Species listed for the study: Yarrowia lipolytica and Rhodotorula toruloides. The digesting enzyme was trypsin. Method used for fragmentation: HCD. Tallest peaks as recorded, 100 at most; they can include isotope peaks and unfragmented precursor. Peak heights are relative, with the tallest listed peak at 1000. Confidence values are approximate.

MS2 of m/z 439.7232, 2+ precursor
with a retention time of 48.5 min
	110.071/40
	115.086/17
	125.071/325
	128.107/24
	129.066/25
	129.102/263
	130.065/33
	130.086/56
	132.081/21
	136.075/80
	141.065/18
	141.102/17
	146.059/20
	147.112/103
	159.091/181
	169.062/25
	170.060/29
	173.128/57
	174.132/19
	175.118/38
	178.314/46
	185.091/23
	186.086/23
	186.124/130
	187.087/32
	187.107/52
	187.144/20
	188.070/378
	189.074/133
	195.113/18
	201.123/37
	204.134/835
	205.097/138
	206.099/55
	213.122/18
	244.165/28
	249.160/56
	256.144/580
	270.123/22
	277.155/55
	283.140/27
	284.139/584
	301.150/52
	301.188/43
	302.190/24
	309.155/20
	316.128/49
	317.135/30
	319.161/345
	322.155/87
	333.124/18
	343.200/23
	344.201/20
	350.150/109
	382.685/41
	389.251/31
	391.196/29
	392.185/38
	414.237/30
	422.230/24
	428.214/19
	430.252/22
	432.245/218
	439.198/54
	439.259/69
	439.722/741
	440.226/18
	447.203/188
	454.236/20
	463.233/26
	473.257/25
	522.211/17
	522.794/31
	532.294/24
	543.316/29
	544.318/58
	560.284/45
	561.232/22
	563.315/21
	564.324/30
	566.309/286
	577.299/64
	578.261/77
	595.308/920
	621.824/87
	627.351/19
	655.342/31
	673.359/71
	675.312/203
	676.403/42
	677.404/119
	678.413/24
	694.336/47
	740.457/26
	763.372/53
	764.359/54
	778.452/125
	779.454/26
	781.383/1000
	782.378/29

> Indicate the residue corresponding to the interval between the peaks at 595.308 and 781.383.
The match is tryptophan (W): gap 186.075, residue mass 186.079.

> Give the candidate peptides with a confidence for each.
* PWYLDGK: 0.99

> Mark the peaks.
y6 781.38; y5 595.31; y2 204.13; precursor 2+ 439.72; b2 284.14; a2 256.14; y3 319.16; y1-H2O 129.10; y4 432.25; b5 675.31; b3 447.20; immonium W 159.09; y2-H2O 186.12; int. WY 350.15; y1 147.11; int. WY-CO 322.16; immonium Y 136.08; int. WYLD 578.26; y5-H2O 577.30; int. YL-CO 249.16; y1-NH3 130.09; int. YL 277.16; y6-NH3 764.36; y6-H2O 763.37; y3-H2O 301.15; y2-NH3 187.11; b4 560.28; y6-NH3 2+ 382.69; y4-H2O 414.24; y6 2+ 391.20; int. WYL 463.23; a4 532.29; precursor 2+ isotope 440.23

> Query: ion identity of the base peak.
The signal at m/z 781.383 is annotated y6: the last 6 residues (WYLDGK), charge 1+.

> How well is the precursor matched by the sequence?
The theoretical value, m/z 439.7240, yields a relative error of -1.8 ppm.

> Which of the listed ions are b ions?
b2, b3, b4 and b5.

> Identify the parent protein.
U3 small nucleolar RNA-associated protein 25 (FGENESH: predicted gene_5.538, A0A0K3CEY5, Rhodotorula toruloides), residues 440 to 446; the same sequence is also encoded elsewhere (other genes: 3).